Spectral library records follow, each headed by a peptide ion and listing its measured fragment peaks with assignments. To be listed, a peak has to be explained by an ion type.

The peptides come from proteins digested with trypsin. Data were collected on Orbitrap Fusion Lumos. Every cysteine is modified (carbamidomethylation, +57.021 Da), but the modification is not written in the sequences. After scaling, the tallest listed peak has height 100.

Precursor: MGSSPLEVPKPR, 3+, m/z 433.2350
102.054	3	immonium E
104.053	33	immonium M
157.096	3	internal SP-CO
158.091	2	y1-NH3+
161.074	4	a2+
175.119	13	y1+
183.149	15	internal PL-CO
185.090	3	internal SP
189.069	7	b2+
211.144	10	internal PL
226.155	5	internal PK
243.134	2	internal LE
249.162	10	y4++
255.144	5	y2-NH3+
272.171	13	y2+
298.696	2	y5++
340.186	18	internal PLE
400.266	3	y3+
427.217	4	internal SPLE
439.256	5	internal PLEV
480.292	4	y4-NH3+
497.318	100	y4+
596.387	34	y5+
707.422	3	y6-H2O+
725.429	48	y6+
838.513	28	y7+
935.566	71	y8+
1004.586	6	y9-H2O+
1022.593	9	y9+
1166.652	4	y11+
Reliability: 99%

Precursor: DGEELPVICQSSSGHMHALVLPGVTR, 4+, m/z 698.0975
102.055	15	immonium E
110.071	8	immonium H
133.042	5	immonium C(cam)
145.060	6	a2+
169.133	36	internal PV-CO
173.055	17	b2+
175.118	6	y1+
187.071	7	internal GE
197.128	37	internal PV
241.081	9	internal EE-H2O
259.091	12	internal EE
284.087	11	b3-H2O+
302.097	30	b3+
310.212	16	internal LPV
316.112	7	internal GEE
413.129	11	b4-H2O+
431.140	27	b4+
432.251	5	y4+
529.308	75	y5+
544.223	10	b5+
598.296	4	internal PVICQ
642.392	28	y6+
740.348	5	b7+
741.463	27	y7+
854.546	32	y8+
925.582	38	y9+
1062.641	28	y10+
1193.679	9	y11+
1474.800	7	y14+
1561.824	22	y15+
1648.852	57	y16+
1759.899	43	y17-NH3+
1776.911	25	y17+
1919.924	16	y18-NH3+
1936.940	100	y18+
2032.010	10	y19-H2O+
2050.023	92	y19+
2149.088	14	y20+
2246.148	85	y21+
2359.234	7	y22+
Reliability: 99%